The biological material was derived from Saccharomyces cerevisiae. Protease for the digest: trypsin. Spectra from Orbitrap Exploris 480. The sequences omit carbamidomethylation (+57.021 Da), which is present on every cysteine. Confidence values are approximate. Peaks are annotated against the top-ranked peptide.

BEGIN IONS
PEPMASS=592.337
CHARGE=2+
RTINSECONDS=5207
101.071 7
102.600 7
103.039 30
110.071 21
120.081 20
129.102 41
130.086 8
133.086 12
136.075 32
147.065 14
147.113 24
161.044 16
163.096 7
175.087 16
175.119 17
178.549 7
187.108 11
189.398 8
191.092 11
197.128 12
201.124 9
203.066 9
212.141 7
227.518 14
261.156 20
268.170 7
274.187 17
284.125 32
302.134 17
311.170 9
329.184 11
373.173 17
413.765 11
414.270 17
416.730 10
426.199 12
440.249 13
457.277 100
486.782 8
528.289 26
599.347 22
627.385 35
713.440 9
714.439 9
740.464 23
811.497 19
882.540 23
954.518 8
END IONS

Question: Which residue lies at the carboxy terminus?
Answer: K, lysine.

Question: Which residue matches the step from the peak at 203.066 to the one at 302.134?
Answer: The gap is 99.068, which matches valine (V), residue mass 99.068.

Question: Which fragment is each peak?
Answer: 147.113 y1 +K; 261.156 y2 +N; 457.277 y4 +PV; 627.385 y6 +GI; 740.464 y7 +I; 811.497 y8 +A; 882.540 y9 +A; 203.066 b2 +DS; 302.134 b3 +V; 373.173 b4 +A; 129.102 y1-H2O; 130.086 y1-NH3; 440.249 y4-NH3; 284.125 b3-H2O; 426.199 b5-H2O; 187.108 int(SV); 197.128 int(PV); 311.170 int(PVN); 329.184 int(SVAA)

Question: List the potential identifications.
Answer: DSVAAIGIPVNK [firm]

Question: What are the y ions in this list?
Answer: y1, y2, y4, y6, y7, y8 and y9.

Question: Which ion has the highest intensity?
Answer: At m/z 457.277 the ion is y4, which denotes the last 4 residues (PVNK), charge 1+.

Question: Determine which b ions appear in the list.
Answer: b2, b3 and b4.